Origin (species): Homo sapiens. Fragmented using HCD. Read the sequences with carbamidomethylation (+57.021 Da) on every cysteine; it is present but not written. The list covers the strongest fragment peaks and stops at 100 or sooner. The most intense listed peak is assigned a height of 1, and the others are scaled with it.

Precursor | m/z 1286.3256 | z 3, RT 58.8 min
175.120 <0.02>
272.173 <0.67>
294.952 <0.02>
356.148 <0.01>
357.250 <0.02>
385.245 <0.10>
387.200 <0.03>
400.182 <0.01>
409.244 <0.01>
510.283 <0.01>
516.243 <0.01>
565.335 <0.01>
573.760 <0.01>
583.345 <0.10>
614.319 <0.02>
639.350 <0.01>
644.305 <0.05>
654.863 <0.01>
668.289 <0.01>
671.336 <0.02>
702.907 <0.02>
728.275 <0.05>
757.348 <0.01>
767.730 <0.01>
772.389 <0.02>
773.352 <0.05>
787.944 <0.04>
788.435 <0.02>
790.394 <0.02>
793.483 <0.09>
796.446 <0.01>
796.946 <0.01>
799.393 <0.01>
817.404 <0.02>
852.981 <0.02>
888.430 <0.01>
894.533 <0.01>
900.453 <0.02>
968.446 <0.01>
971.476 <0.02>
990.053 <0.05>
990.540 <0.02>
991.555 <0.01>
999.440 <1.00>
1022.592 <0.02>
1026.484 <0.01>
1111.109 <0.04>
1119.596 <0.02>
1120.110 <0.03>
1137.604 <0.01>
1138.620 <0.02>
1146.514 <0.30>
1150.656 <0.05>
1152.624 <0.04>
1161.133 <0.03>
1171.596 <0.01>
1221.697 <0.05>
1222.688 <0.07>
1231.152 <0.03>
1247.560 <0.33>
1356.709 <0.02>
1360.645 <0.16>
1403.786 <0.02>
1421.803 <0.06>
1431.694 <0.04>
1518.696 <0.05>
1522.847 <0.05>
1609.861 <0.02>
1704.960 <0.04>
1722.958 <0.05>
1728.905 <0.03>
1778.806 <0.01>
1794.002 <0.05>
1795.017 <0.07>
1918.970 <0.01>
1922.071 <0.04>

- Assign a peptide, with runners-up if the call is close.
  {"TGLLPTPITQQASLTSLAQGTGTTSAITFPEEQEDPR": "high"}

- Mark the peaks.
  175.120 (y1) | 272.173 (y2) | 356.148 (PEE internal) | 357.250 (a4) | 385.245 (b4) | 387.200 (y3) | 409.244 (LPTP internal) | 516.243 (y4) | 565.335 (b6-H2O) | 573.760 (y9++) | 583.345 (b6) | 639.350 (PITQQA internal) | 644.305 (y5) | 728.275 (PEEQED internal) | 773.352 (y6) | 793.483 (b8) | 894.533 (b9) | 968.446 (y18++) | 999.440 (y8) | 1022.592 (b10) | 1146.514 (y9) | 1150.656 (b11) | 1221.697 (b12) | 1247.560 (y10) | 1360.645 (y11) | 1403.786 (b14-H2O) | 1421.803 (b14) | 1431.694 (y12) | 1518.696 (y13) | 1522.847 (b15) | 1609.861 (b16) | 1704.960 (b17-H2O) | 1722.958 (b17) | 1794.002 (b18) | 1795.017 (b18 isotope) | 1922.071 (b19)